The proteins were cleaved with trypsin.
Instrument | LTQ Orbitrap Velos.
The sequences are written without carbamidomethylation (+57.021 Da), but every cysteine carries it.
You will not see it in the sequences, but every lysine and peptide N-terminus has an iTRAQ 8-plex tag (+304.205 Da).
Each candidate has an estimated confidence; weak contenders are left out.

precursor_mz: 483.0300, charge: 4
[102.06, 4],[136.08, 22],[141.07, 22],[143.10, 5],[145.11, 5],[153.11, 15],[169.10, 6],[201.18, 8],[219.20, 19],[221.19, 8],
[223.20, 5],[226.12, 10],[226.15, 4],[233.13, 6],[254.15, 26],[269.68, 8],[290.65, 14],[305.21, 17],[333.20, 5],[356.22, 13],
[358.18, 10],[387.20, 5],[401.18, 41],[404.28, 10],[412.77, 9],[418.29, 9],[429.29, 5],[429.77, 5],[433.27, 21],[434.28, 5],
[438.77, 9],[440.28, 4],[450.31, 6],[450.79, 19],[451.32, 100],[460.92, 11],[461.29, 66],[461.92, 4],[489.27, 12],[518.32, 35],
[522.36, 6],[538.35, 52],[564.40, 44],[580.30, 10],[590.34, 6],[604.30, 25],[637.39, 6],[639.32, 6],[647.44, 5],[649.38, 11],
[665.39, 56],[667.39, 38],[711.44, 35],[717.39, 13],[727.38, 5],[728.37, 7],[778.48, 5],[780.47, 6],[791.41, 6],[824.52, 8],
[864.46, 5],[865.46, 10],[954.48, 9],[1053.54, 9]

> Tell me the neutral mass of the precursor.
With 1.00728 as the proton mass, (m/z − 1.00728) × 4 = 1928.091 Da.

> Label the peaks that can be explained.
136.08  imm Y
226.12  int PAG
269.68  y2++
305.21  intact tag
418.29  b1
429.77  y6-H2O++
438.77  y6++
451.32  y1
538.35  y2
590.34  b3
791.41  b5
954.48  b6
1053.54  b7

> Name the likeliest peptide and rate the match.
LGDNSYVPAGLSK
ID confidence: almost certain

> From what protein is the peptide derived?
Uncharacterized protein (PHATR_46917, B5Y470), residues 64 to 76.

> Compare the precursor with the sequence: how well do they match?
Referenced to the computed m/z of 483.0280, the error is +4.2 ppm.

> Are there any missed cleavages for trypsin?
None present.

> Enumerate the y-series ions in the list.
y1, y2 and y6.